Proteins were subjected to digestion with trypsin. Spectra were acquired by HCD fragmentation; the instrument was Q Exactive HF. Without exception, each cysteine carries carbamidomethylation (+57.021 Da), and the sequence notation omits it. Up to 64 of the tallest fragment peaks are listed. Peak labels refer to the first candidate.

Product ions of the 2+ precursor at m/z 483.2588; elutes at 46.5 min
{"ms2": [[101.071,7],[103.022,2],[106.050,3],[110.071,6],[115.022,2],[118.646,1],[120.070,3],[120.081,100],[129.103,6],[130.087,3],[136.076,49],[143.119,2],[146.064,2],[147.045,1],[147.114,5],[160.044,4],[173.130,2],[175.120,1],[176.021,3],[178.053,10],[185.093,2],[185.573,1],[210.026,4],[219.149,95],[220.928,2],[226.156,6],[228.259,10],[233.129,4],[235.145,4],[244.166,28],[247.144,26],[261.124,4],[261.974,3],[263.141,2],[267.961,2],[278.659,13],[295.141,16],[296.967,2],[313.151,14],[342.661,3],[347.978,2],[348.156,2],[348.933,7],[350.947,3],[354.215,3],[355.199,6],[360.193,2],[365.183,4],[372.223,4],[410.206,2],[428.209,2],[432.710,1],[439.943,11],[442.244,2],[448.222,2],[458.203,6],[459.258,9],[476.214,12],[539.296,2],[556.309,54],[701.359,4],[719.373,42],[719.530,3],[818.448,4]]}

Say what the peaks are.
- y1 +K, 147.114
- y2 +P, 244.166
- y3 +Q, 372.223
- y4 +S, 459.258
- y5 +P, 556.309
- y5(2+), 278.659
- y6 +Y, 719.373
- y6(2+), 360.193
- y7 +V, 818.448
- b2 +FV, 247.144
- b3 +Y, 410.206
- y1-H2O, 129.103
- y1-NH3, 130.087
- y2-H2O, 226.156
- y3-H2O, 354.215
- y3-NH3, 355.199
- y6-H2O, 701.359
- a2, 219.149
- internal PS, 185.093
- internal YP-CO, 233.129
- internal VY-CO, 235.145
- internal YP, 261.124
- internal VY, 263.141
- internal PSQ-H2O, 295.141
- internal PSQ, 313.151
- internal YPS, 348.156
- internal YPSQ, 476.214
- immonium Q, 101.071
- immonium F, 120.081
- immonium Y, 136.076

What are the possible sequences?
{"FVYPSQPK": 0.99}